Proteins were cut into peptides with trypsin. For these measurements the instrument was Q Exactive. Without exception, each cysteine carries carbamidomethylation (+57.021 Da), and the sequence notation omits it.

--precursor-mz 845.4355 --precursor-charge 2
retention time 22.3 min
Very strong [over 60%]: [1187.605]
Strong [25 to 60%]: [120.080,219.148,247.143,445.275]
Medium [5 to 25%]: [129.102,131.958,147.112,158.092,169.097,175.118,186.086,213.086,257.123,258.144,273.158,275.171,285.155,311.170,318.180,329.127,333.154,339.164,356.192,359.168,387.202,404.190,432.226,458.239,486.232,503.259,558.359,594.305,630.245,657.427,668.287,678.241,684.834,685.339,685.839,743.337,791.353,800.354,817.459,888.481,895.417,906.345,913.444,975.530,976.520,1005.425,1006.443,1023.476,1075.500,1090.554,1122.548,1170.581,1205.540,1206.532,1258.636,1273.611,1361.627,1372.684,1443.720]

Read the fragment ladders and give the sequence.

The uncharged mass of the precursor at m/z 845.4355 (2+) is 1688.856 Da.

The y ladder begins at 19.018 (water plus a proton) and is read from the C-terminus:
y1 147.112: +128.094 = K
y2 275.171: +128.059 = Q
y4 445.275: +170.104 = possibly A + V, or G + L/I (order not shown)
y5 558.359: +113.084 = L/I
y6 657.427: +99.068 = V
y7 817.459: +160.032 = C(+57.02)
y9 975.530: +158.071 = possibly A + S, or G + T (order not shown)
y10 1090.554: +115.024 = D
y11 1187.605: +97.051 = P
y12 1258.636: +71.031 = A
y13 1372.684: +114.048 = N
y14 1443.720: +71.036 = A
How far from the last y ion to MH+? 246.14 = possibly F + V (order not shown)

b series, N-terminal residue first, counted from a proton (1.007):
b2 247.143: +246.136 = possibly F + V (order not shown)
b3 318.180: +71.037 = A
b4 432.226: +114.046 = N
b5 503.259: +71.033 = A

Result: <gap 246.136>ANAPD<gap 158.071>CVL<gap 170.104>QK, incomplete where a mass is shown. Each L may be isoleucine.

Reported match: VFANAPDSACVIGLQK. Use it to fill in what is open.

VF accounts for the 246.136 gap (calc. 246.137).
SA accounts for the 158.071 gap (calc. 158.069).
GL accounts for the 170.104 gap (calc. 170.106).
Calculated mass 1688.856 Da; observed 1688.856 Da.

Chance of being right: 99%
Explained peaks: {"120.080": "immonium F", "129.102": "y1-H2O", "147.112": "y1", "158.092": "internal AN-CO", "169.097": "internal AP", "186.086": "internal AN", "213.086": "internal PD", "219.148": "a2", "247.143": "b2", "257.123": "internal ANA", "258.144": "y2-NH3", "275.171": "y2", "318.180": "b3", "333.154": "internal FAN", "404.190": "internal FANA", "432.226": "b4", "445.275": "y4", "486.232": "b5-NH3", "503.259": "b5", "558.359": "y5", "594.305": "y11^2+", "657.427": "y6", "817.459": "y7", "975.530": "y9", "1090.554": "y10", "1170.581": "y11-NH3", "1187.605": "y11", "1258.636": "y12", "1372.684": "y13", "1443.720": "y14"}